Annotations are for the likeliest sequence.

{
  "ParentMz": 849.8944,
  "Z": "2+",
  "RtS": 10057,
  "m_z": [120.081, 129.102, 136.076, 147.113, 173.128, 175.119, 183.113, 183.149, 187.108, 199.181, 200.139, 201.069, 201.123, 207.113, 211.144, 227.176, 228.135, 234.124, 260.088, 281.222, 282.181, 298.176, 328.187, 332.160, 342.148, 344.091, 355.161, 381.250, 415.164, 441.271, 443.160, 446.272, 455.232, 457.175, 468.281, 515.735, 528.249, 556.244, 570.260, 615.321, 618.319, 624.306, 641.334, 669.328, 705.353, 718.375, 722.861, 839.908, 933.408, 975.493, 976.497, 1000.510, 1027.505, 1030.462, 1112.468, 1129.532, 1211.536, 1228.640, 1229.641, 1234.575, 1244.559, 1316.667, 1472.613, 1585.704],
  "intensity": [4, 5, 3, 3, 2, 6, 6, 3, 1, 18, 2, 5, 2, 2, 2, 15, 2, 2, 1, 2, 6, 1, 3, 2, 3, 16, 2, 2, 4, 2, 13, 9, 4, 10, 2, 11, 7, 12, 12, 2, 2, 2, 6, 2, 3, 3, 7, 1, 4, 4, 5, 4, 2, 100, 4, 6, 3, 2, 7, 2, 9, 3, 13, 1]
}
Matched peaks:
- 175.119: y1+
- 199.181: a2+
- 227.176: b2+
- 260.088: int. SGD
- 342.148: int. LC[+125.0477]
- 344.091: int. C[+125.0477]D
- 443.160: int. C[+125.0477]DV
- 446.272: y4+
- 455.232: b3+
- 457.175: int. LC[+125.0477]D
- 515.735: y9++
- 556.244: int. LC[+125.0477]DV
- 570.260: b4+
- 618.319: y6+
- 641.334: a5+
- 669.328: b5+
- 705.353: y7+
- 933.408: y8+
- 1030.462: y9+
- 1129.532: y10+
- 1244.559: y11+
- 1472.613: y12+
- 1585.704: y13+
Sequences that fit: {"ILC[+125.0477]DVPC[+125.0477]SGDGTLR": 0.99}
PTMs: N-ethylmaleimide on C3 and N-ethylmaleimide on C7
Molecular formula: C71H115N19O25S2
Intensity explained: 68%
Cleavages seen: 10 of 13
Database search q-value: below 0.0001
Protein match: tRNA (cytosine(34)-C(5))-methyltransferase (Nsun2, Q9W4M9)
Protein positions: 267-280
Species: Drosophila melanogaster
Precursor neutral mass: 1697.774 Da
Stretches of unproven order: G9-D10, G11-L13

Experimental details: Organism: Drosophila melanogaster. Recorded for this sample: strain: S2R+; material: cells; genotype: control knockdown (lacZ dsRNA). Proteolysis was carried out with trypsin. How were the spectra acquired? On Q Exactive Plus, using HCD.